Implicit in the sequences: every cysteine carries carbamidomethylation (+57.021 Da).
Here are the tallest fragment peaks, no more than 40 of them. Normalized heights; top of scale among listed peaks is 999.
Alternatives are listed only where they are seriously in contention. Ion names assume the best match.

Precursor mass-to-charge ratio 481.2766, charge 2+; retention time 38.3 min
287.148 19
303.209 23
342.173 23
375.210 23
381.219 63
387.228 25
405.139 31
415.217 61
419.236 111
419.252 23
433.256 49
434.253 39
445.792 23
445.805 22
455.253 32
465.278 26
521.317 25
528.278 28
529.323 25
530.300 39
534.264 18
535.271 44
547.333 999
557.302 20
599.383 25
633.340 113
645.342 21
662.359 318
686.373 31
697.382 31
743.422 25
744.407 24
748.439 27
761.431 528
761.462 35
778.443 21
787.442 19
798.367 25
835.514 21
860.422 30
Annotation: 303.209 [y2], 381.219 [y6^2], 415.217 [b4], 433.256 [y3-NH3], 529.323 [y4-H2O], 530.300 [y4-NH3], 547.333 [y4], 645.342 [y5-NH3], 662.359 [y5], 743.422 [y6-H2O], 744.407 [y6-NH3], 761.431 [y6]
Match: SIVDPFRK
Confidence: 99%
Mods: none; Molecular formula: C44H72N12O12; Theoretical neutral mass: 960.5393 Da; Explained intensity: 71%; Backbone bonds with an ion: 4 of 7; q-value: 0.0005; Organism: Flavobacterium johnsoniae; Measured neutral mass: 960.539 Da; Stretches of unproven order: S1-I2, P5-F6, R7-K8

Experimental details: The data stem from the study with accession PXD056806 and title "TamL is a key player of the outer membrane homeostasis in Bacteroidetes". The sample analysed here came from Flavobacterium johnsoniae. The sample was digested using trypsin. MS/MS acquired on timsTOF Pro.